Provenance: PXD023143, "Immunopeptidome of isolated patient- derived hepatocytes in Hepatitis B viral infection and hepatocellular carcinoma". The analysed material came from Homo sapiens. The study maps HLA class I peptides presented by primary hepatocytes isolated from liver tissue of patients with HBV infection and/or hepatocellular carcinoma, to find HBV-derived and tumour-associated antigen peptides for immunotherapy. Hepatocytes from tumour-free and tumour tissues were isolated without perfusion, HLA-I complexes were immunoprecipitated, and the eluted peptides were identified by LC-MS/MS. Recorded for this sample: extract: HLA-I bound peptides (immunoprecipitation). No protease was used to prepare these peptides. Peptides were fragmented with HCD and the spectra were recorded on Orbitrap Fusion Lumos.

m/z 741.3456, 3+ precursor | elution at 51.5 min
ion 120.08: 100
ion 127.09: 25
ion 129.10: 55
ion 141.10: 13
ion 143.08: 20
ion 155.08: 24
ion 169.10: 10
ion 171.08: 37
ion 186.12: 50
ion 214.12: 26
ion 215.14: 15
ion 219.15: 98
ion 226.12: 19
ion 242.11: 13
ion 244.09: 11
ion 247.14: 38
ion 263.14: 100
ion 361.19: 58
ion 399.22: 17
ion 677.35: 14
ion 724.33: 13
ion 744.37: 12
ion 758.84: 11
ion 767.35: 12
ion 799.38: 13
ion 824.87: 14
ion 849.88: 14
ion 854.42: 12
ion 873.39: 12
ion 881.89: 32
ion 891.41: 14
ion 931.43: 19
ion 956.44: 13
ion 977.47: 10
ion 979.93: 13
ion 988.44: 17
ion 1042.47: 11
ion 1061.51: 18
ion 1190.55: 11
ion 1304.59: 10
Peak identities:
y2 263.14
y6 744.37
y7 891.41
y9 1061.51
y10 1190.55
y11 1304.59
y13^2+ 767.35
y14^2+ 824.87
y15^2+ 881.89
y16^2+ 931.43
y17^2+ 988.44
b2 247.14
b3 361.19
y7-H2O 873.39
y13-NH3^2+ 758.84
y17-CH4SO^2+ 956.44
y17-NH3^2+ 979.93
a2 219.15
VN-CO internal 186.12
VN internal 214.12
DQ internal 244.09
immonium F 120.08
Candidate peptides:
1. FVNVNDQTNEGIM[+15.9949]HESKPF, 99%
Precursor mass error: +1.8 ppm | Cleavages seen: 11 of 18 | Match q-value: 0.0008 | Protein: Carbamoyl-phosphate synthase [ammonia], mitochondrial (CPS1, P31327) | Precursor neutral mass: 2221.015 Da